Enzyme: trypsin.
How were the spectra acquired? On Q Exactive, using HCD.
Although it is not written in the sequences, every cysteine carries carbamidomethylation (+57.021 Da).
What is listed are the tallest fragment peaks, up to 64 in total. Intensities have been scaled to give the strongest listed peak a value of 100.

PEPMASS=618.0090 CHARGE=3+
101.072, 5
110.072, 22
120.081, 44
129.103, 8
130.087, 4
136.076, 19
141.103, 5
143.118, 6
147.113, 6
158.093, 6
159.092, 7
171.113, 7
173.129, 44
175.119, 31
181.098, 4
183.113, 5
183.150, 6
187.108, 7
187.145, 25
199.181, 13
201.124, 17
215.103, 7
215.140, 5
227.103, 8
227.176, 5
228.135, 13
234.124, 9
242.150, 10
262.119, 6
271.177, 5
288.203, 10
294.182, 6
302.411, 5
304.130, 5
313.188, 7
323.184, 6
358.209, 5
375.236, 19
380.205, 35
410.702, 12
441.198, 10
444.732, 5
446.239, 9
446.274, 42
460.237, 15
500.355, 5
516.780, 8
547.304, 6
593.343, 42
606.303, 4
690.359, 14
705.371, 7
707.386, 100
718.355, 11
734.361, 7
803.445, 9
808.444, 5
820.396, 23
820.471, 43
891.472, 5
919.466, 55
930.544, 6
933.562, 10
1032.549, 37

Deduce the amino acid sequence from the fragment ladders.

The precursor m/z of 618.0090 at charge 3+ translates to a neutral mass of 1851.005 Da.

Take water plus a proton (19.018) as the start and read the y series from the C-terminus:
y1 175.119: +156.101 = R
y2 288.203: +113.084 = L/I
y3 375.236: +87.033 = S
y4 446.274: +71.038 = A
y5 593.343: +147.069 = F
y6 707.386: +114.043 = N
y7 820.471: +113.085 = L/I
y8 933.562: +113.091 = L/I
From: last y ion; to: whole peptide (MH+); difference: 918.45 = an unread stretch

b-ion ladder, read starting at the N-terminus, from a single proton (1.007):
b? 380.205: +379.198 = an unread stretch
b? 606.303: +226.098 = a gap that may be E + P (this step gives no order)
b? 705.371: +99.068 = V
b? 820.396: +115.025 = D
b? 919.466: +99.070 = V
b? 1032.549: +113.083 = L/I

Combined: [379.198 Da][226.098 Da]VDVLLNFASLR. These steps give only the mass of each gap. Read L as L or I.

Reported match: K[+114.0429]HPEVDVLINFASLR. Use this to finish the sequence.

- K[+114.0429]H: calculated 379.197, observed 379.198
- PE: calculated 226.095, observed 226.098
The whole peptide comes to 1851.000 Da, against 1851.005 measured.

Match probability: 0.99
Fragment annotation: 175.119 is y1, 288.203 is y2, 375.236 is y3, 446.274 is y4, 593.343 is y5, 707.386 is y6, 820.471 is y7, 933.562 is y8, 380.205 is b2, 606.303 is b4, 705.371 is b5, 820.396 is b6, 410.702 is b6++, 919.466 is b7, 460.237 is b7++, 1032.549 is b8, 516.780 is b8++, 158.093 is y1-NH3, 271.177 is y2-NH3, 358.209 is y3-NH3, 690.359 is y6-NH3, 803.445 is y7-NH3, 891.472 is a7, 173.129 is int(SL-CO), 183.113 is int(SL-H2O), 187.108 is int(VD-CO), 199.181 is int(LI-CO), 201.124 is int(SL), 215.103 is int(VD), 227.103 is int(PE), 227.176 is int(LI), 228.135 is int(IN), 234.124 is int(NF-CO), 262.119 is int(NF), 441.198 is int(PEVD), 446.239 is int(INFA), 110.072 is imm(H), 120.081 is imm(F)